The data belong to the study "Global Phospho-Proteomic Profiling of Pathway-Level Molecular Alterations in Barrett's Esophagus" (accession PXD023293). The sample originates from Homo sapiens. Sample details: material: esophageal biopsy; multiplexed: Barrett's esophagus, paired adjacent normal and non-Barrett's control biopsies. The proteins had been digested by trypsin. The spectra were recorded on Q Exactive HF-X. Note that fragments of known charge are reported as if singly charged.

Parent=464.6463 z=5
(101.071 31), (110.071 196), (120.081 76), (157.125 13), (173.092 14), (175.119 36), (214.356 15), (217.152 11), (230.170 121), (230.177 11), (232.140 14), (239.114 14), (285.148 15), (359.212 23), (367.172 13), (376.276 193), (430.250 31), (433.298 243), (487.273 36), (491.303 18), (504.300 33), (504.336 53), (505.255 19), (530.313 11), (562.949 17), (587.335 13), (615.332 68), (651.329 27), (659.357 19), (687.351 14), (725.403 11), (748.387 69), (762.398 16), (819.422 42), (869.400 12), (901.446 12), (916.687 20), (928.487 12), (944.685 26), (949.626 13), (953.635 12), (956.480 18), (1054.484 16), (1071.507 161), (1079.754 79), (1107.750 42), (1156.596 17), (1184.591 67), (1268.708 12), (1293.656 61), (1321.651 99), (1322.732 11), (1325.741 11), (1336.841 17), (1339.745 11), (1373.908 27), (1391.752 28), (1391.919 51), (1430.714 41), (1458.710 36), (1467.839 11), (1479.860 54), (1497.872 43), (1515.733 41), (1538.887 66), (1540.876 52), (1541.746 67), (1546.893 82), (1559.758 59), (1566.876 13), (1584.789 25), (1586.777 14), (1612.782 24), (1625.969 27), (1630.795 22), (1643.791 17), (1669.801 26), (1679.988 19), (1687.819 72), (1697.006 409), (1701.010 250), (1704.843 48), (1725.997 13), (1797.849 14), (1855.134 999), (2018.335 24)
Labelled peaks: y2 at 433.298, Imm-H at 110.071, y1 at 376.276, b8 at 1071.507, intact tag at 230.170, b10 at 1321.651, Imm-F at 120.081, b14 at 1687.819, b4 at 615.332, b12-H2O at 1541.746, b9 at 1184.591, a10 at 1293.656, b12 at 1559.758, y3 at 504.336, b6 at 819.422, a11 at 1430.714, b3 at 487.273, b11 at 1458.710, Imm-Q at 101.071, b2 at 430.250, b14-H2O at 1669.801, b13-H2O at 1612.782, b1 at 359.212, b13 at 1630.795, b7 at 956.480, a9 at 1156.596, b8-NH3 at 1054.484, b5 at 762.398, b15-H2O at 1797.849, internal HTAG at 367.172, a4 at 587.335, a7 at 928.487, y2++ at 217.152
Candidate: (+229.16)-EAGQFGHDIHHTAGQAGK(+229.16)
Estimated confidence: 99%
Theoretical neutral mass: 2318.1922 Da | Explained intensity: 40% | Backbone bonds with an ion: 17 of 17 | Protein: Suprabasin (SBSN, Q6UWP8) | Protein positions: 418-435 | Organism: Homo sapiens | Order not fixed by the main ion series: none